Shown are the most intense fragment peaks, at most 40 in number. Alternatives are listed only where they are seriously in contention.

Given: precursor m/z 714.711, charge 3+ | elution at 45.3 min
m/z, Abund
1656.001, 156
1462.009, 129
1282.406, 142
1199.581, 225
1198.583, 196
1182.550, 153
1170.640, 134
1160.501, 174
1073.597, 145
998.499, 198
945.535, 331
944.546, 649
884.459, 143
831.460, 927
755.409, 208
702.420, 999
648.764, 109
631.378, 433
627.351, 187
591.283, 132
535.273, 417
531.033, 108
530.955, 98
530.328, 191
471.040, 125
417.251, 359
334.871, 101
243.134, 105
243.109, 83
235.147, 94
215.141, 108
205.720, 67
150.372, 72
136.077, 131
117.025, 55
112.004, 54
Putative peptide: VRQ(deam)LEQENAELEATLLER
Reliability: 0.95
Modifications: deamidation on Q3
Formula: C90H152N26O34
Intensity explained: 71%
Cleavages seen: 11 of 17
From protein: Keratin, type I cuticular Ha8 (KRT38, O76015)
Location: 122-139
Organism: Homo sapiens
Labelled peaks: 215.141 is internal-TL; 243.134 is internal-Q(deam)L; 417.251 is y3; 530.328 is y4; 535.273 is b9²⁺; 591.283 is b10-NH3²⁺; 627.351 is b5; 631.378 is y5; 702.420 is y6; 755.409 is b6; 831.460 is y7; 884.459 is b7; 944.546 is y8; 998.499 is b8; 1073.597 is y9; 1198.583 is b10; 1199.581 is b10 M+1

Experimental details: Sample origin: Homo sapiens. Enzymatic digestion was performed using trypsin. Acquired with HCD fragmentation.